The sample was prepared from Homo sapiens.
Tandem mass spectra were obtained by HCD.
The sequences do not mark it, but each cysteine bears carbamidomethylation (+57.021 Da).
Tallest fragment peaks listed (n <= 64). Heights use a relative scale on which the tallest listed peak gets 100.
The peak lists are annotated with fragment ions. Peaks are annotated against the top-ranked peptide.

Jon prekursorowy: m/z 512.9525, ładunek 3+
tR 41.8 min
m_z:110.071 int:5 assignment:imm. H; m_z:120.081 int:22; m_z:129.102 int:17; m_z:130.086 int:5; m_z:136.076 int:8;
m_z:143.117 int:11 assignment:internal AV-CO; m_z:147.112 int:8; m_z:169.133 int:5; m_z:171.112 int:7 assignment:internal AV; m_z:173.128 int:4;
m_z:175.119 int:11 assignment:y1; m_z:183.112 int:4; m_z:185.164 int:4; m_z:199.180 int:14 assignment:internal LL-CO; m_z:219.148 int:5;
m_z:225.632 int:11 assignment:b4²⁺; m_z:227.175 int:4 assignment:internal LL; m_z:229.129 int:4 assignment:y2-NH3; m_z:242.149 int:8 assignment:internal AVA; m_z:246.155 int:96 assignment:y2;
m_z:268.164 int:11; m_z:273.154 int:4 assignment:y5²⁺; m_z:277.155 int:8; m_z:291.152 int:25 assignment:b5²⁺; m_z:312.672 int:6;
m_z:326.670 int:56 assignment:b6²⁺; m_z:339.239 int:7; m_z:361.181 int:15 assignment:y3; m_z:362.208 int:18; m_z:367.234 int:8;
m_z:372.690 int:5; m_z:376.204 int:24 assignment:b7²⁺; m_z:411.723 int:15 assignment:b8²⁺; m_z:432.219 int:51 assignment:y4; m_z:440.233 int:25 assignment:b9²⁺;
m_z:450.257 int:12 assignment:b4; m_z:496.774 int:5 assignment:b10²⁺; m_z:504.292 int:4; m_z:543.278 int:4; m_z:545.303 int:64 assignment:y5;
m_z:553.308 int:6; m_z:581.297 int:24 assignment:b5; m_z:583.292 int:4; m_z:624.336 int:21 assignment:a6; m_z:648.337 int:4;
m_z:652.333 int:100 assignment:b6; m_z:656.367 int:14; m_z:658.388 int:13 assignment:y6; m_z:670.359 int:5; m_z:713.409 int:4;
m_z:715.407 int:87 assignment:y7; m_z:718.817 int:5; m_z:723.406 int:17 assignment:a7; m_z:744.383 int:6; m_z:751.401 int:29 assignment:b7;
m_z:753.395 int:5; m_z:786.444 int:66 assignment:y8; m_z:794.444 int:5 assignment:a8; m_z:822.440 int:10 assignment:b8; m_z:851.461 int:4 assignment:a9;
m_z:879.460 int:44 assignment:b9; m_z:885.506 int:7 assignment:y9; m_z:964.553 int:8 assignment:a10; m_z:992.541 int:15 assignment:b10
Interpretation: RHVGMAVAGLLADAR 0.99
Modifications: none
Molecular formula: C65H113N23O18S
Precursor error: +0.1 ppm
Share of listed intensity explained: 82%
Cleavages seen: 11 of 14
From protein: Proteasome subunit alpha type-3 (PSMA3, P25788)
Observed mass: 1535.836 Da